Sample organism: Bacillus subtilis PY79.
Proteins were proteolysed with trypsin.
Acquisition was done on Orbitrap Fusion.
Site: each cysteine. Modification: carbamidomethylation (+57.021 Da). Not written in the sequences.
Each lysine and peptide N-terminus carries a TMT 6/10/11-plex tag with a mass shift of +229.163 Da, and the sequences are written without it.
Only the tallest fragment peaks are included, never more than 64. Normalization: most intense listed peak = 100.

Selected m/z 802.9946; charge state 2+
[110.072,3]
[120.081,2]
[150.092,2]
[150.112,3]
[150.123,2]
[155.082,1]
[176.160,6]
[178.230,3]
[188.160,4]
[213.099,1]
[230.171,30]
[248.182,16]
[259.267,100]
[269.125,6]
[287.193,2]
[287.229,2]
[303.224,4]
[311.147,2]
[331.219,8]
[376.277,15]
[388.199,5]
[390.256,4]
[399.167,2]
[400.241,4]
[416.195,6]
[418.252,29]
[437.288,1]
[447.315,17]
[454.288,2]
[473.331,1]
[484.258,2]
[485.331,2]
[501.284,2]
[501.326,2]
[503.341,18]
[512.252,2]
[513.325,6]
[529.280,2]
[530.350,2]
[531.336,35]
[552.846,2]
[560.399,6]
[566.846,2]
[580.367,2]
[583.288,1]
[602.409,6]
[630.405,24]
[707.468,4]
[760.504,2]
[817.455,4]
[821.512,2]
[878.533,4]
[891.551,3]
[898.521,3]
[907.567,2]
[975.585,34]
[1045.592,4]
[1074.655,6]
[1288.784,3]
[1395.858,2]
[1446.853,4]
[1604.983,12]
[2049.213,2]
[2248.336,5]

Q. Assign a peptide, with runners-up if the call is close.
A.
1. TSIVPGNFIAK | 0.99

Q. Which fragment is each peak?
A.
120.081	imm(F)
155.082	int(PG)
230.171	whole tag
269.125	int(PGN)
303.224	a1
331.219	b1
376.277	y1
390.256	a2
400.241	b2-H2O
416.195	int(PGNF)
418.252	b2
447.315	y2
503.341	a3
513.325	b3-H2O
529.280	int(PGNFI)
531.336	b3
560.399	y3
602.409	a4
630.405	b4
707.468	y4
821.512	y5
878.533	y6
898.521	b7
975.585	y7
1045.592	b8
1074.655	y8
1604.983	prec

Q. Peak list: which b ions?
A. b1, b2, b3, b4, b7 and b8.